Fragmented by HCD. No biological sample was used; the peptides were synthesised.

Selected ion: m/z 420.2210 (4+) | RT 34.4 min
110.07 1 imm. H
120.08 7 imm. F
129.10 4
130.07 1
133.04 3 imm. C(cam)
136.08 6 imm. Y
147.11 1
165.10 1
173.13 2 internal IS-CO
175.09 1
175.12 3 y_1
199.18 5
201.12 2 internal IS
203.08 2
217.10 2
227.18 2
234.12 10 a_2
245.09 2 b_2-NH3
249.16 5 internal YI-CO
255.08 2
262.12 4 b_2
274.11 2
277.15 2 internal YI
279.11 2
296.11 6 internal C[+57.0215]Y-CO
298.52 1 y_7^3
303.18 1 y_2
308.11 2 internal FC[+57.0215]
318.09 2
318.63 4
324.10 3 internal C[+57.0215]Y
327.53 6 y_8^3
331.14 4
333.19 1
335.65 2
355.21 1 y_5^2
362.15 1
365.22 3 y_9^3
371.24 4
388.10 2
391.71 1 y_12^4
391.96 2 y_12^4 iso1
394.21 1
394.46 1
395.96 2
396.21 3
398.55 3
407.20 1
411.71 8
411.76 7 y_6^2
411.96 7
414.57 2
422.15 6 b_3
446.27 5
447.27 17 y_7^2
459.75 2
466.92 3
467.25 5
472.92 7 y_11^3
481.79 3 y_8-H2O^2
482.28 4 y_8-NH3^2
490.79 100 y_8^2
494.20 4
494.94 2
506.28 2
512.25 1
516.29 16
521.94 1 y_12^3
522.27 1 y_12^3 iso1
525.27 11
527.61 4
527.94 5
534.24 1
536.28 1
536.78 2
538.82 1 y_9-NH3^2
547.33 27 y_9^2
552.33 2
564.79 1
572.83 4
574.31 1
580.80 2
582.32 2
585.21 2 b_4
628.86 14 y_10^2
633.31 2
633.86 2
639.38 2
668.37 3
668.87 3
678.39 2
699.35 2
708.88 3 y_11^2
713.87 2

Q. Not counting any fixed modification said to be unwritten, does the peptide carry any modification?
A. Yes, specifically carbamidomethylation on C3.

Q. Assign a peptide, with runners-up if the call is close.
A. NFC[+57.0215]YISALRIHQR (99%)